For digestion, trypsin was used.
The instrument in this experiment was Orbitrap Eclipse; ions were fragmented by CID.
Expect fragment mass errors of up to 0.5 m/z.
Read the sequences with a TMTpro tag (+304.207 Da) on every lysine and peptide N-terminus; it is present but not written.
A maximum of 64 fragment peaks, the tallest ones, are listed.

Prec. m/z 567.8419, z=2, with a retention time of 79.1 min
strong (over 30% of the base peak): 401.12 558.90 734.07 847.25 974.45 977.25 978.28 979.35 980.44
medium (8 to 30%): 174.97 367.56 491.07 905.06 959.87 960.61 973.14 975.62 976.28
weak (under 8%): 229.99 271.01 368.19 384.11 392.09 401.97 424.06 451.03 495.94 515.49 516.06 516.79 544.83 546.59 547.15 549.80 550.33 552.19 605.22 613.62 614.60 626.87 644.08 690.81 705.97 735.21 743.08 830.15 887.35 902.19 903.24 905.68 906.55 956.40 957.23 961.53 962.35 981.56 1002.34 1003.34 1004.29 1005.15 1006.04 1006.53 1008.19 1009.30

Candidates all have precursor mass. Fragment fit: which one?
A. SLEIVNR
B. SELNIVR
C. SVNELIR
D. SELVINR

Which one? C, SVNELIR.

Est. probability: 99%
Peak identities: 174.97 -> y1, 271.01 -> y2-17, 384.11 -> y3-17, 392.09 -> b1, 401.12 -> y3, 401.97 -> y3 13C, 491.07 -> b2, 558.90 -> precursor-18^2, 605.22 -> b3, 644.08 -> y5, 734.07 -> b4, 735.21 -> b4 13C, 830.15 -> b5-17, 847.25 -> b5, 960.61 -> b6, 961.53 -> b6 13C